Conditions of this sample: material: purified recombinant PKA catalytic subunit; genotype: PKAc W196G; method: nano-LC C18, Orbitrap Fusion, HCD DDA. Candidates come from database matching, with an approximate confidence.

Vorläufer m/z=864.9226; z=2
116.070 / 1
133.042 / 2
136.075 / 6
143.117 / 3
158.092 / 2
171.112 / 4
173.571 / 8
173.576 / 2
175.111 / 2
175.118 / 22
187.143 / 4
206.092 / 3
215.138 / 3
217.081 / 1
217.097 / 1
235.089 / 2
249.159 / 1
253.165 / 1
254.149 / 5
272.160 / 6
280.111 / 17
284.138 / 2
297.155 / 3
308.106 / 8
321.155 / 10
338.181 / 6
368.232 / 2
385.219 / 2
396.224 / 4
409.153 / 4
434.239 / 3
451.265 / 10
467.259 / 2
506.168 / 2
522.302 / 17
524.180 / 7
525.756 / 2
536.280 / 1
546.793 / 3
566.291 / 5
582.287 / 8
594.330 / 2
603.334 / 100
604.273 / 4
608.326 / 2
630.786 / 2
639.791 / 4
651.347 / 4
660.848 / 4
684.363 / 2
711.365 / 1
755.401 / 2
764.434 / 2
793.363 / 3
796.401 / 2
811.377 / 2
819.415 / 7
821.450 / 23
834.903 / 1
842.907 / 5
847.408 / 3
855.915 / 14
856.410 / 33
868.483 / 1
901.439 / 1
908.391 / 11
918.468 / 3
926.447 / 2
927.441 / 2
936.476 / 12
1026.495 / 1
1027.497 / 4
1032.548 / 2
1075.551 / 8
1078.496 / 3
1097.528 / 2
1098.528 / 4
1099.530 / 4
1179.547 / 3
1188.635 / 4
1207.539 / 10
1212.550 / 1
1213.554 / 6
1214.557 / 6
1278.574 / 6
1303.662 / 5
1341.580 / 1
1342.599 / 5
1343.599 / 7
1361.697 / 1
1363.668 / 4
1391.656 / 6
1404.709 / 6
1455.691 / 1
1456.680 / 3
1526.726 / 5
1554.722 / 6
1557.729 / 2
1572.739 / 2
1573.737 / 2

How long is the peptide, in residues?
Residues: 14.

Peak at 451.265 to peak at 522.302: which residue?
Observed difference: 71.037. Matching residue: alanine (A). Residue mass: 71.037.

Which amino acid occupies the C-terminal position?
Arginine, symbol R.

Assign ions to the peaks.
ion	m/z
y1 +R	175.118
y2 +Y	338.181
y3 +L	451.265
y4 +A	522.302
y5 +E	651.347
y6 +I	764.434
y7 +G	821.450
y8 +D	936.476
y9^2 +R	546.793
y10^2 +I	603.334
y11^2 +D	660.848
y12^2 +T	711.365
b2 +C[+57.0215]F	308.106
b3 +T	409.153
b4 +D	524.180
b6 +IR	793.363
b7 +D	908.391
b9 +GI	1078.496
b10 +E	1207.539
b10^2	604.273
b11 +A	1278.574
b11^2	639.791
b12 +L	1391.656
b13 +Y	1554.722
y1-17	158.092
y2-17	321.155
y3-17	434.239
y8-18	918.468
y9-17	1075.551
y10-17	1188.635
y10-18^2	594.330
y11-17	1303.662
y12-17	1404.709
b4-18	506.168
b11-18^2	630.786
a1	133.042
a2	280.111
a10	1179.547
a12	1363.668
a13	1526.726
precursor-18^2	855.915
precursor-17^2	856.410
GI-28 internal	143.117
GI internal	171.112
TD internal	217.081
DIR internal	385.219
immonium Y	136.075

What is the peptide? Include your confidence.
C[+57.0215]FTDIRDGIEALYR
Match confidence: almost certain